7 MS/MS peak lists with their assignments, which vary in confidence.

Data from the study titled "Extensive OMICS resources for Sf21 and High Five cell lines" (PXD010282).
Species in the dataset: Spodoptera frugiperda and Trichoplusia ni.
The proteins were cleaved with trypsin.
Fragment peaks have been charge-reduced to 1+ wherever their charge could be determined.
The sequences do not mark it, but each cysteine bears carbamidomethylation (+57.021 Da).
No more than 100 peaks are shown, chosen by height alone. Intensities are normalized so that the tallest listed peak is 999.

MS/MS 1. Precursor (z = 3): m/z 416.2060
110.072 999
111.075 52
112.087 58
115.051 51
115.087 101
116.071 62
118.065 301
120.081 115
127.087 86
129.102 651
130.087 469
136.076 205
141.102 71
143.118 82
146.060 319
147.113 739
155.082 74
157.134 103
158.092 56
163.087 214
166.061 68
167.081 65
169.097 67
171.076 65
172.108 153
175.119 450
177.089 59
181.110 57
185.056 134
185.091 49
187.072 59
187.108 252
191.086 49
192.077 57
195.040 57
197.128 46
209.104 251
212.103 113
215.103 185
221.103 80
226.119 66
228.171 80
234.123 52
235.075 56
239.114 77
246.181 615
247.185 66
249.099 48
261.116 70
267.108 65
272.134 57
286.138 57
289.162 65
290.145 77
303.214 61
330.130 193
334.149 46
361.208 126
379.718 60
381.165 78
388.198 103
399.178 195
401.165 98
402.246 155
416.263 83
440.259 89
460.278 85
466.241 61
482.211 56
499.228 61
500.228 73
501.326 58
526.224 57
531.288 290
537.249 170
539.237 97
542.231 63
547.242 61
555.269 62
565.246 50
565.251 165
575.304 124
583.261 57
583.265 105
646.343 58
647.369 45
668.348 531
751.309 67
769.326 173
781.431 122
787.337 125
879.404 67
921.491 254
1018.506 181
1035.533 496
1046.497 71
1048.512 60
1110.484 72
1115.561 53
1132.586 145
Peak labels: 110.072 [H immonium] | 111.075 [H immonium+i] | 129.102 [y1-H2O] | 130.087 [y1-NH3] | 147.113 [y1] | 163.087 [a1] | 181.110 [y3^2] | 191.086 [b3-H2O^2] | 228.171 [y2-H2O] | 234.123 [a2] | 246.181 [y2] | 247.185 [y2+i] | 286.138 [internal ADV] | 330.130 [internal DVD] | 361.208 [y3] | 381.165 [b3-H2O] | 399.178 [b3] | 401.165 [internal ADVD] | 460.278 [y4] | 482.211 [b4-H2O] | 500.228 [b4] | 575.304 [y5] | 583.261 [b5-H2O] | 646.343 [y6] | 769.326 [b7-H2O] | 787.337 [b7]
Assignment: W[+3.9949]AHTTADVDVK - highly likely
Precursor neutral mass: 1245.596 Da

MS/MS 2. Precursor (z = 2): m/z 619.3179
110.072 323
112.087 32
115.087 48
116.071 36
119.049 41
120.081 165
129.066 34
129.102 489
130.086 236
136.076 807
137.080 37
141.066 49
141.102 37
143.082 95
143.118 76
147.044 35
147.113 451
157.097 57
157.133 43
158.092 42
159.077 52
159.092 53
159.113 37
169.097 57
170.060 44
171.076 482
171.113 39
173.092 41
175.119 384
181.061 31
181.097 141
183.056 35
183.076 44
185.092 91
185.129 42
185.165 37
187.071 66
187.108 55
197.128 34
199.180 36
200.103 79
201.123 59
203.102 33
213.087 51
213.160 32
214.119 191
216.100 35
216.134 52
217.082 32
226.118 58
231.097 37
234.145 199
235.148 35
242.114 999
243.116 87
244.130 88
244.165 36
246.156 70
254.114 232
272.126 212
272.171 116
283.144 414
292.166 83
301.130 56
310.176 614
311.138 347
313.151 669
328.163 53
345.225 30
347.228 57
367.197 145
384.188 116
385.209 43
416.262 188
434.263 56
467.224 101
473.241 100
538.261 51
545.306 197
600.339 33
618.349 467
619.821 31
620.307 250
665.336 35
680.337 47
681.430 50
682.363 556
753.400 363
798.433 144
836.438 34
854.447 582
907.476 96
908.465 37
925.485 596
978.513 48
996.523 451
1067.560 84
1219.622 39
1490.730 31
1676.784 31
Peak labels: 110.072 [H immonium] | 112.087 [R-NH3 immonium] | 143.082 [a2] | 143.118 [internal AV-CO] | 158.092 [y1-NH3] | 171.076 [b2] | 171.113 [internal AV] | 173.092 [internal AT] | 175.119 [y1] | 214.119 [a3] | 226.118 [internal AAT-H2O] | 242.114 [b3] | 243.116 [b3+i] | 244.130 [internal AAT] | 246.156 [y2] | 313.151 [b4] | 345.225 [y3] | 384.188 [b5] | 416.262 [y4] | 467.224 [b6-H2O] | 538.261 [b7-H2O] | 545.306 [y5] | 665.336 [y6-NH3] | 682.363 [y6] | 753.400 [y7] | 836.438 [y8-H2O] | 854.447 [y8] | 907.476 [y9-H2O] | 908.465 [y9-NH3] | 925.485 [y9] | 978.513 [y10-H2O] | 996.523 [y10] | 1067.560 [y11]
Assignment: [+27.9949]-AAAAATAHEAVAR - highly likely
Precursor neutral mass: 1236.621 Da

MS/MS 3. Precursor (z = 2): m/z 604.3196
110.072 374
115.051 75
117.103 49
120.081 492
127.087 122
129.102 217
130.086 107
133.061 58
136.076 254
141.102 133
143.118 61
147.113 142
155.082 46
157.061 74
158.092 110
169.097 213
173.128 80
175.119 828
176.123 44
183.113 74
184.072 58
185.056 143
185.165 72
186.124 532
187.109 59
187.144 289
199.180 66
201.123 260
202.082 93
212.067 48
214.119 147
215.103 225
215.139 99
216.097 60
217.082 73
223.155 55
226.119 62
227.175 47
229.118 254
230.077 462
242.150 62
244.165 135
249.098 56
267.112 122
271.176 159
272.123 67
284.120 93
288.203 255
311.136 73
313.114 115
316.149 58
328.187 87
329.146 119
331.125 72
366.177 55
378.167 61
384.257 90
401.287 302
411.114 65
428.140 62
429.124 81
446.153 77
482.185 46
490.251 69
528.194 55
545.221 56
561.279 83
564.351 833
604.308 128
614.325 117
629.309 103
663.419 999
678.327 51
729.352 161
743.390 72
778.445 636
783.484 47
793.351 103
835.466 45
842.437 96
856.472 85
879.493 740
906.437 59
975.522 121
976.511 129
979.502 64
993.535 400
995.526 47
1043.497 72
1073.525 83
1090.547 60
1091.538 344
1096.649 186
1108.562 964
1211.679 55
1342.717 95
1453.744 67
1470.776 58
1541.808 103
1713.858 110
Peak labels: 136.076 [Y immonium] | 158.092 [y1-NH3] | 175.119 [y1] | 176.123 [y1+i] | 187.109 [a2] | 199.180 [internal LL-CO] | 202.082 [internal N[+0.9840]N-CO] | 215.103 [b2] | 216.097 [internal NT] | 217.082 [internal TD] | 227.175 [internal LL] | 230.077 [internal N[+0.9840]N] | 271.176 [y2-NH3] | 288.203 [y2] | 311.136 [b3-H2O] | 313.114 [internal N[+0.9840]NT-H2O] | 316.149 [internal TDV] | 329.146 [b3] | 331.125 [internal N[+0.9840]NT] | 378.167 [internal DVY] | 384.257 [y3-NH3] | 401.287 [y3] | 446.153 [internal N[+0.9840]NTD] | 528.194 [b5-NH3] | 545.221 [b5] | 564.351 [y4] | 663.419 [y5] | 778.445 [y6] | 879.493 [y7] | 975.522 [y8-H2O] | 976.511 [y8-NH3] | 993.535 [y8] | 1090.547 [y9-H2O] | 1091.538 [y9-NH3] | 1108.562 [y9]
Assignment: VN[+0.9840]NTDVYLLR - almost certain
Precursor neutral mass: 1206.625 Da

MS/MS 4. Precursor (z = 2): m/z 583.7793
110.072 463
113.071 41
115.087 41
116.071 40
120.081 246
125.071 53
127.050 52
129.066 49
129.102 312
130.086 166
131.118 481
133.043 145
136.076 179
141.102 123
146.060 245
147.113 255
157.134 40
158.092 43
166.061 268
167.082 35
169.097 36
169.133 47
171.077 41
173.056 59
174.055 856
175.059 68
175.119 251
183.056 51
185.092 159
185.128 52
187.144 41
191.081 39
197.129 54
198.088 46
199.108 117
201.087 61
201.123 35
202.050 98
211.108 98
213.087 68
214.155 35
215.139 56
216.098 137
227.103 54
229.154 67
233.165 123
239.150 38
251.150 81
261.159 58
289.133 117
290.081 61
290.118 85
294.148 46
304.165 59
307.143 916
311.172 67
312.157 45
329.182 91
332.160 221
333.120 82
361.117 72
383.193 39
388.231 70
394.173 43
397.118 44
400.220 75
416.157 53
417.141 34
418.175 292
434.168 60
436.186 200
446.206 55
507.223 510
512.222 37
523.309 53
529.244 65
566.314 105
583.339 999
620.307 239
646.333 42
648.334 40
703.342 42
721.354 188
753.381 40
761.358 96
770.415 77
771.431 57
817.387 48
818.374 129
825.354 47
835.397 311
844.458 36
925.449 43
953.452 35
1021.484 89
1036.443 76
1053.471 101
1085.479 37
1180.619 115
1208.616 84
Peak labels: 129.102 [y1-H2O] | 130.086 [y1-NH3] | 133.043 [C(cam) immonium] | 147.113 [y1] | 289.133 [y2-H2O] | 290.118 [y2-NH3] | 304.165 [a2] | 307.143 [y2] | 311.172 [internal NTL-H2O] | 329.182 [internal NTL] | 332.160 [b2] | 361.117 [internal AEC] | 400.220 [internal NTLA] | 416.157 [internal W[+31.9898]NT-H2O] | 418.175 [y3-H2O] | 434.168 [internal W[+31.9898]NT] | 436.186 [y3] | 446.206 [b3] | 507.223 [y4] | 529.244 [b4-H2O] | 620.307 [y5] | 703.342 [y6-H2O] | 721.354 [y6] | 817.387 [y7-H2O] | 818.374 [y7-NH3] | 835.397 [y7] | 1036.443 [y8-NH3] | 1053.471 [y8]
Assignment: LW[+31.9898]NTLAECK - highly likely
Precursor neutral mass: 1165.544 Da

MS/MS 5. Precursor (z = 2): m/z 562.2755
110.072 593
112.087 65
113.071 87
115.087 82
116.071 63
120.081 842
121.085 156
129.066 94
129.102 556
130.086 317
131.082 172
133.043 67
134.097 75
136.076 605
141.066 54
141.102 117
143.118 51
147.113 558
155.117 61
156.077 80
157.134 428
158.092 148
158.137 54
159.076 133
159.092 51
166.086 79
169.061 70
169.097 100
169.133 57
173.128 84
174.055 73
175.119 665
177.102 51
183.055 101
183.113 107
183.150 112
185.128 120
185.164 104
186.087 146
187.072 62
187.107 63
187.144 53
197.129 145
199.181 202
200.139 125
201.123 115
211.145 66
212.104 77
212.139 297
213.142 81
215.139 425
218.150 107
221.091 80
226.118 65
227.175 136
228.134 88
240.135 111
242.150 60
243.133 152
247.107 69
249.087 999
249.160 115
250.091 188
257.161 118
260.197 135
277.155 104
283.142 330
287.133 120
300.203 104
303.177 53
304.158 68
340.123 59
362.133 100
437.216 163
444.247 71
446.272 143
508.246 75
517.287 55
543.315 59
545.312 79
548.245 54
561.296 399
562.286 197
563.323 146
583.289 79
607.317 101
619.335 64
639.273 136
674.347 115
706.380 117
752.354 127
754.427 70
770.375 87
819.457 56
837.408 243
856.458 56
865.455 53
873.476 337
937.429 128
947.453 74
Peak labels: 112.087 [R-NH3 immonium] | 131.082 [a2] | 136.076 [Y immonium] | 141.066 [b2-H2O] | 158.092 [y1-NH3] | 159.076 [b2] | 175.119 [y1] | 287.133 [b3] | 304.158 [y2] | 545.312 [y4] | 674.347 [y5] | 837.408 [y6] | 947.453 [y7-H2O]
Assignment: SAQYELQER - more likely than not
Precursor neutral mass: 1122.536 Da

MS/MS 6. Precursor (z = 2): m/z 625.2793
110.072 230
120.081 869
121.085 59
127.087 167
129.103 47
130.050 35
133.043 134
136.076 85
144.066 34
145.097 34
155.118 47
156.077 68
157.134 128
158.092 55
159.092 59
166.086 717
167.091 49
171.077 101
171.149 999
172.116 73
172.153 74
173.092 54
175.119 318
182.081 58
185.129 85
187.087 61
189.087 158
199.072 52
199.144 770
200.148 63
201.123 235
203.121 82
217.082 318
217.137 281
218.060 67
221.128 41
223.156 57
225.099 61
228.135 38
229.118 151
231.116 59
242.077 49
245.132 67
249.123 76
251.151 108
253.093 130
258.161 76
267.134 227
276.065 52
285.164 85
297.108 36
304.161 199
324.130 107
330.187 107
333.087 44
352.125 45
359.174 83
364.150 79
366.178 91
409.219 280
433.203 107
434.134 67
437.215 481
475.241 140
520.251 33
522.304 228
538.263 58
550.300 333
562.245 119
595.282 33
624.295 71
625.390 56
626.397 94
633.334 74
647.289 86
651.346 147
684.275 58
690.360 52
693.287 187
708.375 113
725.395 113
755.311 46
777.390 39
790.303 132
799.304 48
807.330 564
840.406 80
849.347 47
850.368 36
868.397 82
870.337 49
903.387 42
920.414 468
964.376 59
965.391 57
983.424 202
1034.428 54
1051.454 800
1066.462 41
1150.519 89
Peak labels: 110.072 [H immonium] | 120.081 [F immonium] | 121.085 [F immonium+i] | 133.043 [C(cam) immonium] | 157.134 [a2] | 166.086 [y1] | 167.091 [y1+i] | 185.129 [b2] | 249.123 [y2-H2O] | 267.134 [y2] | 324.130 [internal ADH] | 333.087 [internal GCD] | 364.150 [y3-H2O] | 366.178 [internal DHI] | 409.219 [a4] | 434.134 [internal TGCD] | 437.215 [b4] | 522.304 [a5] | 550.300 [b5] | 633.334 [b6-H2O] | 651.346 [b6] | 690.360 [b7-H2O] | 708.375 [b7] | 840.406 [a8] | 868.397 [b8] | 983.424 [b9] | 1066.462 [b10-H2O]
Assignment: LADHITGCDTF - almost certain
Precursor neutral mass: 1248.544 Da | Specificity: one end was not made by the enzyme

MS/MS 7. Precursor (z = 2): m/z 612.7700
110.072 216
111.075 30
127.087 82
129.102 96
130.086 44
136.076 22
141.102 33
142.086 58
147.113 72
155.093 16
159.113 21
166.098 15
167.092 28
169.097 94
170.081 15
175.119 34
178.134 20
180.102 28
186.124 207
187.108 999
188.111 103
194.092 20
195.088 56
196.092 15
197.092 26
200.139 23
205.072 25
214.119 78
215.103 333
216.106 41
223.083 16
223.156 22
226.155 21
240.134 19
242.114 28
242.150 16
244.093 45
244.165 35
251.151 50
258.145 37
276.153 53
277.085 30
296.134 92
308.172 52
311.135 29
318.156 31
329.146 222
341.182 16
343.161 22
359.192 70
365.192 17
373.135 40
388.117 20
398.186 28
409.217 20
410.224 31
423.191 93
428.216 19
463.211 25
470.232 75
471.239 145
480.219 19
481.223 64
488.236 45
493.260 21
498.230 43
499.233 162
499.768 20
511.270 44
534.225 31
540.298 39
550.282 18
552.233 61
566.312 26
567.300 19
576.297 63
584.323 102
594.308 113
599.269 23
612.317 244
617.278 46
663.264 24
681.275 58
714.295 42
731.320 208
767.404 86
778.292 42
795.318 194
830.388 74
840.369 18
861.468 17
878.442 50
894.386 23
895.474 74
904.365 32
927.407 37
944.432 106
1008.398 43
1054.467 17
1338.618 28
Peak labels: 129.102 [y1-H2O] | 130.086 [y1-NH3] | 147.113 [y1] | 187.108 [a2] | 188.111 [a2+i] | 197.092 [b2-H2O] | 215.103 [b2] | 216.106 [b2+i] | 258.145 [y2-H2O] | 276.153 [y2] | 311.135 [b3-H2O] | 329.146 [b3] | 343.161 [internal VNE] | 359.192 [y3-CH4SO] | 373.135 [internal NEE] | 423.191 [y3] | 428.216 [b4] | 488.236 [y4-CH4SO] | 534.225 [y4-H2O] | 552.233 [y4] | 617.278 [y5-CH4SO] | 663.264 [y5-H2O] | 681.275 [y5] | 731.320 [y6-CH4SO] | 778.292 [y6-NH3] | 795.318 [y6] | 830.388 [y7-CH4SO] | 894.386 [y7] | 944.432 [y8-CH4SO]
Assignment: DVNVNEEM[+15.9949]EK via the M+2 peak - almost certain
Precursor neutral mass: 1223.525 Da (M+2 peak)